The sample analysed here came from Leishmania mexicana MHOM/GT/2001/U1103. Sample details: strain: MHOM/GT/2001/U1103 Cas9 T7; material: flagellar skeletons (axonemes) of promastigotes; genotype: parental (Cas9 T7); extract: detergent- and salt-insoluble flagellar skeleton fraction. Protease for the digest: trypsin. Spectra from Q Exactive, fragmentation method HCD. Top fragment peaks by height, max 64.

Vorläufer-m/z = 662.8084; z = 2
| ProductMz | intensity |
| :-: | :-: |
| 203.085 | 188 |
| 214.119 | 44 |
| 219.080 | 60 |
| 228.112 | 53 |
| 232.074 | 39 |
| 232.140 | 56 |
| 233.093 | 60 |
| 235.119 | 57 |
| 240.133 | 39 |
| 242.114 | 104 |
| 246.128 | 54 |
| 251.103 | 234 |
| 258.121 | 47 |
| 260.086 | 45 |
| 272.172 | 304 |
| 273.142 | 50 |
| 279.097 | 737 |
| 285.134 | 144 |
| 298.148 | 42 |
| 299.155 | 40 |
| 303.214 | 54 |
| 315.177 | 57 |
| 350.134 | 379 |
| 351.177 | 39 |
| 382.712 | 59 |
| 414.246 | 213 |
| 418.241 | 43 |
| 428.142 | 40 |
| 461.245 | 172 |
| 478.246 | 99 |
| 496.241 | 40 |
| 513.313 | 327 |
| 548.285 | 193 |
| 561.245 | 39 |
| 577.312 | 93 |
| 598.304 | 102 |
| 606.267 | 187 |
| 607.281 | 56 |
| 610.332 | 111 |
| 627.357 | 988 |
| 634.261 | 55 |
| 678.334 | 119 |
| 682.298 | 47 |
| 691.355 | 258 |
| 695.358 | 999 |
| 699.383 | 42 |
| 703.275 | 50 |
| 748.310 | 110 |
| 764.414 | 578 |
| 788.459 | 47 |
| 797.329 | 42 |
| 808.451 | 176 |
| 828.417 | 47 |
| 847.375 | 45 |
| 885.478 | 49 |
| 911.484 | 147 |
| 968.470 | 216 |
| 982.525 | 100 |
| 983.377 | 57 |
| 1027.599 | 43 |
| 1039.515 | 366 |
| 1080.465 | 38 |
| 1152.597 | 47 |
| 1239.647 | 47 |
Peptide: YDAFHNVVM[Oxidation]GR (almost certain, 99%)
PTMs: oxidation on M9 | Chemical formula: C58H85N17O17S | Precursor mass error: -0.6 ppm | Share of listed intensity explained: 50% | Bond coverage: 7 of 10 | Stretches of unproven order: Y1-D2, V8-M9, G10-R11
Peaks accounted for:
  627.357 y6-64
  279.097 b2
  764.414 y7-64
  350.134 b3
  513.313 y5-64
  691.355 y6
  251.103 a2
  414.246 y4-64
  606.267 a5
  911.484 y8-64
  748.310 b6
  982.525 y9-64
  478.246 y4
  577.312 y5
  315.177 y3-64
  232.140 y2
  634.261 b5
  828.417 y7
  847.375 b7
  351.177 int HNV
Likely interfering peptide: MATSADGDSIAC[Carbamidomethyl]IPHGTQR/3 at m/z 663.31, with b2 203.085, y4 461.245, y5 598.304, y6 695.358, y8 968.470, y9 1039.515, y10 1152.597